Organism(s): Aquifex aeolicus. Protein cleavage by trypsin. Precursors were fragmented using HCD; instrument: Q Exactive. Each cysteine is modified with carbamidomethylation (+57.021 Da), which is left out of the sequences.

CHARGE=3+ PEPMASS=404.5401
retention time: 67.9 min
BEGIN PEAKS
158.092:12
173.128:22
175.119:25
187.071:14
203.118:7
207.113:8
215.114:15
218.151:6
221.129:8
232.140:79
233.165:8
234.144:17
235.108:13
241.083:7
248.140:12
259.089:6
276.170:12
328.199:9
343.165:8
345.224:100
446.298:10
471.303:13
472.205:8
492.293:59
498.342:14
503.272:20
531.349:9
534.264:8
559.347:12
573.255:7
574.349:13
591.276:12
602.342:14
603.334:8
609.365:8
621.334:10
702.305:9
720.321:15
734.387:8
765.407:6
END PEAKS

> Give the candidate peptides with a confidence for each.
{"FKGEEEFLGR": 0.99}

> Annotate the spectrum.
158.092 y1-NH3
175.119 y1
187.071 int. GE
215.114 y2-NH3
232.140 y2
276.170 b2
328.199 y3-NH3
345.224 y3
492.293 y4
591.276 b5
621.334 y5
702.305 b6-H2O
720.321 b6
Likely interfering peptide: FRAQVYVLSK, 3+, precursor 404.24. Ions: y2 234.144, y4 446.298, b4 503.272, b5 602.342, y5 609.365, b6 765.407